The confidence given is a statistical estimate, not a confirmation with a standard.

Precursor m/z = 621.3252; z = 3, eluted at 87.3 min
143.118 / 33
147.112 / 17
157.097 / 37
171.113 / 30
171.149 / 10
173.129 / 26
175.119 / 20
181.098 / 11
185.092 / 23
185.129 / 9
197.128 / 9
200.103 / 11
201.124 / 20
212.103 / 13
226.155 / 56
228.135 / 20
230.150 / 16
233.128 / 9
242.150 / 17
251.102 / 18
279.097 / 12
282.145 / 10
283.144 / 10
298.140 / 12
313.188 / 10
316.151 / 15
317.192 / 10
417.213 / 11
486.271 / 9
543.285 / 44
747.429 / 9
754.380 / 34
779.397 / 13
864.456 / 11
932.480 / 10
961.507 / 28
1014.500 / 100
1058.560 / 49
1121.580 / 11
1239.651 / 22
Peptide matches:
1. VAGALAEEGM(+15.99)GLEEITKK (confidence 90%)
PTMs: oxidation on M10
Chemical formula: C79H136N20O29S
Bond coverage: 5 of 17
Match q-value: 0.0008
Observed mass: 1860.954 Da
Explained peaks:
ion	m/z
a2	143.12
y1	147.11
b2	171.11
b3	228.14
y6	747.43
y10	1121.58
Probable second peptide in the scan: LSDYFPKPYPNPEAAR (3+, m/z 622.31): y1 175.12, b2 201.12, b3 316.15, y3 317.19, y9 1014.50, y11 1239.65

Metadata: Sample from Rattus norvegicus. Recorded for this sample: strain: Sprague-Dawley; material: liver; treatment: none (standard diet alone); dose: 0 mg/kg body weight; medium: standard diet; time: 12 weeks. The protease here was trypsin. Run on Q Exactive, fragmented with HCD.